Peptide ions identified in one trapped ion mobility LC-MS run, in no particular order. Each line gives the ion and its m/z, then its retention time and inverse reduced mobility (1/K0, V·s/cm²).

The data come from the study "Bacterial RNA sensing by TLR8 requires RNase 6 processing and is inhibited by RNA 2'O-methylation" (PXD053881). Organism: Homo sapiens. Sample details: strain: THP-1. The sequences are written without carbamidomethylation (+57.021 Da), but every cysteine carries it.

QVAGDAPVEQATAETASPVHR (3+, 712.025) RT 34.2 min; 1/K0 = 0.984
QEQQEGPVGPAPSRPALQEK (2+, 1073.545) RT 25.4 min; 1/K0 = 1.187
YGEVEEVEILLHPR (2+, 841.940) RT 75.4 min; 1/K0 = 1.129
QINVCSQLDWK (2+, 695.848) RT 57.2 min; 1/K0 = 0.984
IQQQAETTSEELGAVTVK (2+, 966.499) RT 44.7 min; 1/K0 = 1.156
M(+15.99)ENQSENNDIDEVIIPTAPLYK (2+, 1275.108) RT 76.9 min; 1/K0 = 1.305
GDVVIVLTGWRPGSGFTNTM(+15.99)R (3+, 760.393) RT 77.2 min; 1/K0 = 0.949
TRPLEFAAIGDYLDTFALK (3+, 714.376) RT 89.1 min; 1/K0 = 0.874
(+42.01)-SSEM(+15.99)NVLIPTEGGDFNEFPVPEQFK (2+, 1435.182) RT 87.9 min; 1/K0 = 1.378
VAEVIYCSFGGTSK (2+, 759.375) RT 51.6 min; 1/K0 = 1.011
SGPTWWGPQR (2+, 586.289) RT 45.9 min; 1/K0 = 0.861
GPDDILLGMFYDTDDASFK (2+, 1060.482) RT 92.2 min; 1/K0 = 1.215
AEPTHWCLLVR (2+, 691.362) RT 51.3 min; 1/K0 = 0.975
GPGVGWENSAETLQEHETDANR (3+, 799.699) RT 48.4 min; 1/K0 = 0.959
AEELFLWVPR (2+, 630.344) RT 83.3 min; 1/K0 = 0.932
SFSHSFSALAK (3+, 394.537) RT 30.7 min; 1/K0 = 0.767
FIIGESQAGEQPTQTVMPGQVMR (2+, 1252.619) RT 70.6 min; 1/K0 = 1.273
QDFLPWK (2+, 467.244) RT 63.8 min; 1/K0 = 0.815
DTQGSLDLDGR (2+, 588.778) RT 27.6 min; 1/K0 = 0.883
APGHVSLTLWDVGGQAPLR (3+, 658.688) RT 72.8 min; 1/K0 = 0.841
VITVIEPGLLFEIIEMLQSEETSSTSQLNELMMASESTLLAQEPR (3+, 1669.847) RT 95.5 min; 1/K0 = 1.371
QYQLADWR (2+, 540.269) RT 45.4 min; 1/K0 = 0.854
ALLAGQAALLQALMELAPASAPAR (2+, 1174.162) RT 95.2 min; 1/K0 = 1.438
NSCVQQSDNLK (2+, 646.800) RT 8.3 min; 1/K0 = 0.955
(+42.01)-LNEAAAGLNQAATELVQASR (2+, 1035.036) RT 84.6 min; 1/K0 = 1.175
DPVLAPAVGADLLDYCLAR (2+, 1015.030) RT 88.2 min; 1/K0 = 1.195